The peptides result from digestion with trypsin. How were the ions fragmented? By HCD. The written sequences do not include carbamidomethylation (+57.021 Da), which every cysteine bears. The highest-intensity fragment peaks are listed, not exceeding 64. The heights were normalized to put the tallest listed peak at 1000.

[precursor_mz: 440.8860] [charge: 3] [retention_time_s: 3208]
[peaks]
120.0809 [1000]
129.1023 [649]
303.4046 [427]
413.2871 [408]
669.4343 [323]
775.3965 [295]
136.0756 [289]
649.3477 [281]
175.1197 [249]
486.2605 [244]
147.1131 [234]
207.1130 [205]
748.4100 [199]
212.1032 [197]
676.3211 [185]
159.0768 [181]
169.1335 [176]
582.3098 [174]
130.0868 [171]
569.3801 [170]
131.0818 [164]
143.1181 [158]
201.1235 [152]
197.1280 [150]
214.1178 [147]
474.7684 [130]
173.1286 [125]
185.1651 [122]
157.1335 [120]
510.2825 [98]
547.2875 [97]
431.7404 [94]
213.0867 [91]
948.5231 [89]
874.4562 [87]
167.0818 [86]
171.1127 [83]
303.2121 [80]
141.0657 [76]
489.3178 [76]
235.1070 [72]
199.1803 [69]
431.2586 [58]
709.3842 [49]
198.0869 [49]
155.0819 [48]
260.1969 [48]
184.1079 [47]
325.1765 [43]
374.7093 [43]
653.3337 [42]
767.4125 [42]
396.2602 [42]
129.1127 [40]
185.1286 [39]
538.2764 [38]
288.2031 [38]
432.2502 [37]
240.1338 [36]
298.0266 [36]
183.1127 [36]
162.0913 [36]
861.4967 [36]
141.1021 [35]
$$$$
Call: FSDPVVEDEKR
Conf.: 0.99
Modifications: none | Error: +0.3 ppm | Matched intensity: 28% | Order not fixed by the main ion series: F1-S2
Fragment annotation:
y1 175.1197
y2 303.2121
y3 432.2502
y4 547.2875
y5 676.3211
y6 775.3965
y7 874.4562
y8++ 486.2605
b2 235.1070
a2 207.1130
Imm-F 120.0809
Imm-R 129.1127